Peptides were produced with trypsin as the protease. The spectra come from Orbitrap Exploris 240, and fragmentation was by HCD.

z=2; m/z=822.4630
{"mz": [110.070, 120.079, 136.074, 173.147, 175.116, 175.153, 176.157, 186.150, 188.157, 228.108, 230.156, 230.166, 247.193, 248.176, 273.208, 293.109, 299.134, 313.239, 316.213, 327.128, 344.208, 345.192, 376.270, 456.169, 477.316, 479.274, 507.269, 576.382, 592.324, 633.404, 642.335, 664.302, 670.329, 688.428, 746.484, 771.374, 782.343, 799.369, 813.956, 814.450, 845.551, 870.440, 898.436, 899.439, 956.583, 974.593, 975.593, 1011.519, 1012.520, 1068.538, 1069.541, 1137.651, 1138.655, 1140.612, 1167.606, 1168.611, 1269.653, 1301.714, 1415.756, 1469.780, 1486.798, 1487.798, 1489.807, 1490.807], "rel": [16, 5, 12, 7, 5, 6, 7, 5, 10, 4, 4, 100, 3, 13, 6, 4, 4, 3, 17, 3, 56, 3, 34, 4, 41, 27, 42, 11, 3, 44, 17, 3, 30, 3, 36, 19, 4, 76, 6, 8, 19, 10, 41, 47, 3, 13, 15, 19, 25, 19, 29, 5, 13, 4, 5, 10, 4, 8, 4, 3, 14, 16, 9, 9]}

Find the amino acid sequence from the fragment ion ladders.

The precursor m/z of 822.4630 at charge 2+ translates to a neutral mass of 1642.911 Da.

y ions read from the C-terminal end; the starting point is water plus a proton (19.018):
y1 376.270: +357.252 = K(+229.16)
y2 477.316: +101.046 = T
y3 576.382: +99.066 = V
y4 633.404: +57.022 = G
y5 746.484: +113.080 = L/I
y6 845.551: +99.067 = V
y7 974.593: +129.042 = E
y8 1137.651: +163.058 = Y
Last y ion to whole peptide (MH+): 506.27 = maybe N + Y, after taking off the terminal +229.16; order not shown

Beginning at a proton (1.007), read the b ions from the N-terminus:
b1 344.208: +343.201 = N with the terminal +229.16
b2 507.269: +163.061 = Y
b3 670.329: +163.060 = Y
b4 799.369: +129.040 = E
b5 898.436: +99.067 = V
b6 1011.519: +113.083 = L/I
b7 1068.538: +57.019 = G
b8 1167.606: +99.068 = V
Between the last b ion and the whole peptide (MH+ - H2O): 458.30 = maybe K(+229.16) + T; order not shown

[+229.1629]-NYYEVLGVTK[+229.1629], calculated mass 1642.934 Da, is the peptide that was matched. Caveat: nothing in these steps tells L from I.

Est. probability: 99%
Fragment matches: 136.074 -> Imm-Y | 230.166 -> tag ion | 293.109 -> internal-YE | 299.134 -> internal-YY-28 | 316.213 -> a1 | 327.128 -> internal-YY | 344.208 -> b1 | 376.270 -> y1 | 456.169 -> internal-YYE | 477.316 -> y2 | 479.274 -> a2 | 507.269 -> b2 | 576.382 -> y3 | 633.404 -> y4 | 642.335 -> a3 | 670.329 -> b3 | 746.484 -> y5 | 771.374 -> a4 | 782.343 -> b4-17 | 799.369 -> b4 | 845.551 -> y6 | 870.440 -> a5 | 898.436 -> b5 | 899.439 -> b5 13C | 956.583 -> y7-18 | 974.593 -> y7 | 975.593 -> y7 13C | 1011.519 -> b6 | 1012.520 -> b6 13C | 1068.538 -> b7 | 1137.651 -> y8 | 1167.606 -> b8